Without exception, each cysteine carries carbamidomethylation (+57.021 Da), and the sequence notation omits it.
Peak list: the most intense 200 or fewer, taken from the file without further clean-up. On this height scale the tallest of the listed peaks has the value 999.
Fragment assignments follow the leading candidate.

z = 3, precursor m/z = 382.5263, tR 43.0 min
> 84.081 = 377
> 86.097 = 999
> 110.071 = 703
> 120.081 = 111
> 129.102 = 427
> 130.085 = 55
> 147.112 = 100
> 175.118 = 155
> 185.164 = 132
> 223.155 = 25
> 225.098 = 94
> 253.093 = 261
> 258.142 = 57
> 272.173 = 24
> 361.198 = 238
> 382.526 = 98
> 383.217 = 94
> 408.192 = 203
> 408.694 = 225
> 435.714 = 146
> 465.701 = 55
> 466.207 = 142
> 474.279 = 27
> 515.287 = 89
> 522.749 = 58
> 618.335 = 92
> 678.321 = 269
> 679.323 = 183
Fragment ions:
147.112	y1 +K
361.198	b3 +RFG
474.279	b4 +L
618.335	b6 +SG
435.714	b8^2 +HD
129.102	y1-18
130.085	y1-17
258.142	y2-18
382.526	precursor^3
225.098	internal-HD-28
253.093	internal-HD
84.081	immonium K-17
86.097	immonium L/I
110.071	immonium H
120.081	immonium F
Candidates:
1) RFGLSGHDEK - secure, 98%
Modified residues: none; Molecular formula: C49H76N16O16; Theoretical neutral mass: 1144.5625 Da; Error: -4.7 ppm; Bonds covered: 5 of 9; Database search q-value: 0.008; From protein: Phosphoribosyl-ATP pyrophosphatase (hisE, Q88D14); Location: 95-104; Taxon: Pseudomonas putida; Measured neutral mass: 1144.557 Da; Order not shown by the fragments: R1-G3, S5-G6, H7-D8

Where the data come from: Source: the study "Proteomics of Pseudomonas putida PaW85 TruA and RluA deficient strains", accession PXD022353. The biological source of the sample is Pseudomonas putida KT2440. Sample details: strain: PaW85 (KT2440 isogenic); material: whole cells; genotype: rluA deletion; medium: M9 glucose + casamino acids; time: mid-log phase. Cleavage enzyme: trypsin. These spectra were measured on LTQ Orbitrap XL.